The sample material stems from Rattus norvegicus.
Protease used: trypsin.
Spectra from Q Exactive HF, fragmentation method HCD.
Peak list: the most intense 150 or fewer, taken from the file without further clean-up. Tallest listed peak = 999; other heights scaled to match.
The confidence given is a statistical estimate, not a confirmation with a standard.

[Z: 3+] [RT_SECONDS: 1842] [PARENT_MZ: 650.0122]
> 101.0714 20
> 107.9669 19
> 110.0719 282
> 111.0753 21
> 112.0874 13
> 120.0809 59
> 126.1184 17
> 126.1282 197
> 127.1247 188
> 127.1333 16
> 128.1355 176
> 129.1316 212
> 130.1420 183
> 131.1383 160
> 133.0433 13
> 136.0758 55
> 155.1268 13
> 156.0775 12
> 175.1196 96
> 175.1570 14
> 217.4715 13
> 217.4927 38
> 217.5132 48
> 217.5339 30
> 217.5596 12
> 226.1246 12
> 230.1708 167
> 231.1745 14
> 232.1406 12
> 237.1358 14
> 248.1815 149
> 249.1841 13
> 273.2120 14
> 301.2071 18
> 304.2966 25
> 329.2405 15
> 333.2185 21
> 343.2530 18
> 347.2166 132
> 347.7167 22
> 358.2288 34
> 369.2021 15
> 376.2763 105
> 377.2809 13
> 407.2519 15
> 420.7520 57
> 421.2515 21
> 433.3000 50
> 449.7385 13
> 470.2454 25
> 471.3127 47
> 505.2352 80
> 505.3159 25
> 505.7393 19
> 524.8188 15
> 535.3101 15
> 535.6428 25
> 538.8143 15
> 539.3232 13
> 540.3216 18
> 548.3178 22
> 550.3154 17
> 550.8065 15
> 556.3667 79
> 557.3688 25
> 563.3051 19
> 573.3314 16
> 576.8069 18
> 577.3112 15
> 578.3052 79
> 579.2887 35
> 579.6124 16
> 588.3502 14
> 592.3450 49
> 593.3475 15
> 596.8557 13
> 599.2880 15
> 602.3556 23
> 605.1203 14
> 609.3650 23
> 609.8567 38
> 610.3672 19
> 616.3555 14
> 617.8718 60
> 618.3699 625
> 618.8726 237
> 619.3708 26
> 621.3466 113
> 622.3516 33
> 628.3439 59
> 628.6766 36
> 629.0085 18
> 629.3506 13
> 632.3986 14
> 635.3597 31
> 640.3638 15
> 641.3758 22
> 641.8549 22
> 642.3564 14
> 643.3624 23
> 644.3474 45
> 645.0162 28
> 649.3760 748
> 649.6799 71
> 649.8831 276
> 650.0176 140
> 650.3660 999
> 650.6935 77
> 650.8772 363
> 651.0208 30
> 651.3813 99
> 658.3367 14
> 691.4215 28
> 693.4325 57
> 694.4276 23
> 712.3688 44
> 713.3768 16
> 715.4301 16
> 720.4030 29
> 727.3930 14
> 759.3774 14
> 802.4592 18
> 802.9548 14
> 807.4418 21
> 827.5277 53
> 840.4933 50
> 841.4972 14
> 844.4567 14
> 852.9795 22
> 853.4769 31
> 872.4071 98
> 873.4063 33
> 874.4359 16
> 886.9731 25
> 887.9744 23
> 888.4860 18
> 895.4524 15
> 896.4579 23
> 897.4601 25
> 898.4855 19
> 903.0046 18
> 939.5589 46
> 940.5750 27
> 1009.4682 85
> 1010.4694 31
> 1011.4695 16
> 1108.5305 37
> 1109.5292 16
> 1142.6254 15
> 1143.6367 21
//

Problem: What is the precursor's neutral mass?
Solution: M = (m/z − 1.00728) × 3 = 1947.015 Da.

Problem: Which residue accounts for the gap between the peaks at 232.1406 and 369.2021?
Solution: The spacing of 137.0615 matches histidine (H), whose residue mass is 137.0589.

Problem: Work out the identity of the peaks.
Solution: imm H = 110.0719, tag reporter = 129.1316, tag reporter = 126.1282, tag reporter = 127.1247, tag reporter = 130.1420, tag reporter = 128.1355, whole tag = 230.1708, tag reporter = 131.1383, b4(2+) = 347.2166, y7 = 872.4071, y1 = 175.1196, y8 = 1009.4682, y8(2+) = 505.2352, b3 = 556.3667, imm F = 120.0809, b4 = 693.4325, b5(2+) = 420.7520, b5 = 840.4933, b6 = 939.5589, p-17(3+) = 644.3474, y6 = 712.3688, y9 = 1108.5305, y7 M+1 = 873.4063, y8 M+1 = 1010.4694, y4 = 470.2454, b3 M+1 = 557.3688, b4(2+) M+1 = 347.7167, b5(2+) M+1 = 421.2515, imm H M+1 = 111.0753, imm Q = 101.0714, y8(2+) M+1 = 505.7393, tag reporter = 126.1184, y8 M+2 = 1011.4695, y9 M+1 = 1109.5292, y6 M+1 = 713.3768, tag reporter = 127.1333, b1 = 329.2405, b7(2+) = 538.8143, y5 = 599.2880, y3 = 369.2021, whole tag M+1 = 231.1745, b5 M+1 = 841.4972, imm C(cam) = 133.0433, imm R-17 = 112.0874, y2 = 232.1406

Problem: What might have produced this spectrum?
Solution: [TMT6plex]-VVQHFVHC[Carbamidomethyl]IETHGR, probability 0.99

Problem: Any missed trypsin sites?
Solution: The peptide contains none.